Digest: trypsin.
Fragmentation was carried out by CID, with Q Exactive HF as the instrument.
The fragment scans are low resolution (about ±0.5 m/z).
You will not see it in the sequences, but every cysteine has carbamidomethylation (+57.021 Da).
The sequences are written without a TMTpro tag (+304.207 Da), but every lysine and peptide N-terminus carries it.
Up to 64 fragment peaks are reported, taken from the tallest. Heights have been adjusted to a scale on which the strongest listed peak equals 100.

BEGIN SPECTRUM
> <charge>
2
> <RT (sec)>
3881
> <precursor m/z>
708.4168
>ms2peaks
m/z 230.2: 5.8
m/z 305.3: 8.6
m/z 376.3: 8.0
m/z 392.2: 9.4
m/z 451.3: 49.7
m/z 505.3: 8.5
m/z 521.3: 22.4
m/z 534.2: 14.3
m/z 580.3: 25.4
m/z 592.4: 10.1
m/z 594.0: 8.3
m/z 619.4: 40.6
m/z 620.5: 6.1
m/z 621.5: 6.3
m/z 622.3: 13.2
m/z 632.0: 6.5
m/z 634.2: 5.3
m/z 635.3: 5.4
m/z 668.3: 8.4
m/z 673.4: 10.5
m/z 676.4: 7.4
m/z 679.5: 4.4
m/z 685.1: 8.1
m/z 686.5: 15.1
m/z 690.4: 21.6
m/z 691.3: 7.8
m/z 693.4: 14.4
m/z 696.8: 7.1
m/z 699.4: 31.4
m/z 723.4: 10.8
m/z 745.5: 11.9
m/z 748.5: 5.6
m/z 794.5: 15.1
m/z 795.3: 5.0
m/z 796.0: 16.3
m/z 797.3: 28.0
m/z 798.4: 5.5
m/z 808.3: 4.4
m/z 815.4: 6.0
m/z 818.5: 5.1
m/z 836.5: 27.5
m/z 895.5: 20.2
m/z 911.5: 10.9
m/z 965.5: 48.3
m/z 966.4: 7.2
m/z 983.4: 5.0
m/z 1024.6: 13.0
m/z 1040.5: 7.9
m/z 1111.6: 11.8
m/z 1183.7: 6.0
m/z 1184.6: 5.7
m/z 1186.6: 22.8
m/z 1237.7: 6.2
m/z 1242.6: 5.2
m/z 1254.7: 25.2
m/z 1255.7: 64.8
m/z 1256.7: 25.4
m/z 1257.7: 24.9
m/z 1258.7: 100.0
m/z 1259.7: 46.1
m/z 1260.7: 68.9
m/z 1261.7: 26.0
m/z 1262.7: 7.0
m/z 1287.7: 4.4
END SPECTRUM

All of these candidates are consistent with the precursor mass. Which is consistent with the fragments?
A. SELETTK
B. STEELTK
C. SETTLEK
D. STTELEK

SETTLEK, choice C.

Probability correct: 99%
Matched peaks: {"451.3": "y1", "965.5": "b6", "699.4": "precursor-H2O 2+", "836.5": "b5", "580.3": "y2", "521.3": "b2", "895.5": "y5", "794.5": "y4", "693.4": "y3", "622.3": "b3", "1024.6": "y6", "723.4": "b4", "392.2": "b1", "676.4": "y3-NH3", "966.4": "b6 isotope", "818.5": "b5-H2O", "795.3": "y4 isotope"}